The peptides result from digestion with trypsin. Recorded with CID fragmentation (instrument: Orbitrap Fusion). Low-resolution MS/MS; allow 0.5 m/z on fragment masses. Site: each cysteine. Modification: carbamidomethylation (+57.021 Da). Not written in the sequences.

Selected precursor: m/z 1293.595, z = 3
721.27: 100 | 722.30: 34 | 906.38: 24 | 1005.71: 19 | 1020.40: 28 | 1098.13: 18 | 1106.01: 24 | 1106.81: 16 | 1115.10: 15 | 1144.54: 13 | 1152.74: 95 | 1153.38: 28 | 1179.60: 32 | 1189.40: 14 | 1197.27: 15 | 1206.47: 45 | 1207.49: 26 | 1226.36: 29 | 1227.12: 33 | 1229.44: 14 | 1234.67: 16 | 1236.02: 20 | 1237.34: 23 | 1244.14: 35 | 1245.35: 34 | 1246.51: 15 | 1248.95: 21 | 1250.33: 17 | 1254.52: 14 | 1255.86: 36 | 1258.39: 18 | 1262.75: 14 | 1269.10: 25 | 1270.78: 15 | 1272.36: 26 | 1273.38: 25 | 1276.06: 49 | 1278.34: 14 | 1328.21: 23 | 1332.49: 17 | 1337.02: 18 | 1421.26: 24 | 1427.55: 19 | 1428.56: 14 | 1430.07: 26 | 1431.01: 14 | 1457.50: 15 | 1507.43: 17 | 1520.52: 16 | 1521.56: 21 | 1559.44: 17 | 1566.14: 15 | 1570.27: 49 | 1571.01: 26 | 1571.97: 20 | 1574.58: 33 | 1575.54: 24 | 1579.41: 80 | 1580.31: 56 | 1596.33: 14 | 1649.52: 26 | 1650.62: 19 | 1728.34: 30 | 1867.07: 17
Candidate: DKVSLTCM[Oxidation]ITDFFPEDITVEWQWNGQPAENYK via the M+1 peak
Assignment confidence: medium, 70%
Not ruled out: DKVSLTCM[Oxidation]ITDFFPEDITVEWQ[Deamidated]WNGQPAENYK (very low, 20%)
Annotated peaks (top candidate):
721.27 → y6+
906.38 → y8+
1020.40 → y9+
1206.47 → y10+
1520.52 → y12+
1649.52 → y13+
1152.74 → y19++
1226.36 → y20++
1427.55 → b12+
1574.58 → b13+
1115.10 → b19++
1179.60 → b20++
1337.02 → b22++
1430.07 → b23++
1579.41 → b26++
1106.01 → b19-H2O++
1570.27 → b26-H2O++
722.30 → y6+ iso1
1207.49 → y10+ iso1
1428.56 → b12+ iso1
1575.54 → b13+ iso1
1650.62 → y13+ iso1